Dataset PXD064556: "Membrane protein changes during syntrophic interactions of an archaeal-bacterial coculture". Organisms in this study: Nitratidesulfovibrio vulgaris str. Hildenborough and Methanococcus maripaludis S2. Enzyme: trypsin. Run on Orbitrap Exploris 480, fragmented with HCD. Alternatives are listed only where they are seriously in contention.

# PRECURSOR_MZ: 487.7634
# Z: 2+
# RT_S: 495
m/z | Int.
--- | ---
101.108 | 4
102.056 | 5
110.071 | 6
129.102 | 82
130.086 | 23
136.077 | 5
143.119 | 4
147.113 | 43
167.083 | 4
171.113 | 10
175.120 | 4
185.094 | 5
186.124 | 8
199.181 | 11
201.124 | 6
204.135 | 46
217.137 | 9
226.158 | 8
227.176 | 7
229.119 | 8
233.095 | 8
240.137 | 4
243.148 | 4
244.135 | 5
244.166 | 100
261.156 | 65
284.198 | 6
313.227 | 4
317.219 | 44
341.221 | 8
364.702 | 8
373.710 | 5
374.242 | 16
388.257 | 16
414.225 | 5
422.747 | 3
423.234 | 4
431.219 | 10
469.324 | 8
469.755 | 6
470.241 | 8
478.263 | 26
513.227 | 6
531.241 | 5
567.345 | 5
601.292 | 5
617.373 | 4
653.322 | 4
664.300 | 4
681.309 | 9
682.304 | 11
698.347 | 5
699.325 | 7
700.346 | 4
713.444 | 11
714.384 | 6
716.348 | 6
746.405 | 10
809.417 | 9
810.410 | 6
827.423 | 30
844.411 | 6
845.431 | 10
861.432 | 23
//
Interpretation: IDEKLDNK
Chance of being right: 95%
Modifications: none | Formula: C41H71N11O16 | Error: +4.3 ppm | Matched intensity: 35% | Bond coverage: 4 of 7 | Protein: Glutamate--tRNA ligase (gltX, Q6LYI0) | Organism: Methanococcus maripaludis | Neutral mass: 973.512 Da | Stretches of unproven order: E3-D6
Annotated peaks: y1 (147.113), y2 (261.156), y6 (746.405), y6^2 (373.710), y7 (861.432), y7^2 (431.219), b2 (229.119), y1-H2O (129.102), y1-NH3 (130.086), y2-H2O (243.148), y6-H2O^2 (364.702), y7-NH3 (844.411), a2 (201.124), imm K (101.108), imm E (102.056)